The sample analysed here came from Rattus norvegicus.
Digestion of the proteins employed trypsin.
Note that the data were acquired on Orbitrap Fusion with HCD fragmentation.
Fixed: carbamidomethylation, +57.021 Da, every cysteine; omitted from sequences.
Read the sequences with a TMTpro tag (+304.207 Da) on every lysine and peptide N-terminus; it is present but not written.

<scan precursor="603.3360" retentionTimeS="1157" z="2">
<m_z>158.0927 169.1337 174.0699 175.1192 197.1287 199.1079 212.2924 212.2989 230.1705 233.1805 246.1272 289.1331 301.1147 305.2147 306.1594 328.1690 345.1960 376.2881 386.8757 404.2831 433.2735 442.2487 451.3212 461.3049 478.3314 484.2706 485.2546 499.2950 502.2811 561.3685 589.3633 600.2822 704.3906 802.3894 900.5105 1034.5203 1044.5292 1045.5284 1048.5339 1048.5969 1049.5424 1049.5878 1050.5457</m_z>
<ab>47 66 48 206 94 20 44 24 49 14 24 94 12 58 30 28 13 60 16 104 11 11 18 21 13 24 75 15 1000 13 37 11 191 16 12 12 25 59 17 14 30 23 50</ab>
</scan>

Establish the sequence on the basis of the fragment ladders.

Precursor m/z = 603.3360, charge = 2+, neutral mass = 1204.657 Da.

y series from the C-terminal end, starting value H2O + H+ (19.018):
y1 175.1192: +156.1014 = R
y2 306.1594: +131.0402 = M
y4 502.2811: +196.1217 = possibly P + V (order not shown)
y? 802.3894: +300.1083 = possibly H + Y, or N + W (order not shown)
MH+ exceeds the last y ion by 403.28, corresponding to V with the terminal +304.21

Reading from the N-terminal end, the b series starts at a proton (1.007):
b1 404.2831: +403.2758 = V with the terminal +304.21
b2 461.3049: +57.0218 = G
b3 589.3633: +128.0584 = Q
b4 704.3906: +115.0273 = D
b6 900.5105: +196.1199 = possibly P + V (order not shown)
Remainder from the last b ion to MH+ minus water: 287.14 = possibly M + R, or T + W (order not shown)

Putting the steps together: VGQD[196.1199]MR. This is not a full sequence.

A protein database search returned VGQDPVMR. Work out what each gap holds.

The gap of 196.1199 is PV, calculated 196.121.
Whole peptide: calculated 1204.656 Da, measured 1204.657.

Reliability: confident, 99%
Assigned peaks: 158.0927 y1-NH3+ | 169.1337 int(PV-CO) | 175.1192 y1+ | 197.1287 int(PV) | 289.1331 y2-NH3+ | 301.1147 int(GQD) | 305.2147 whole tag | 306.1594 y2+ | 328.1690 int(PVM) | 376.2881 a1+ | 404.2831 b1+ | 461.3049 b2+ | 484.2706 y4-H2O+ | 485.2546 y4-NH3+ | 502.2811 y4+ | 561.3685 a3+ | 589.3633 b3+ | 600.2822 y5-NH3+ | 704.3906 b4+ | 802.3894 y7+ | 900.5105 b6+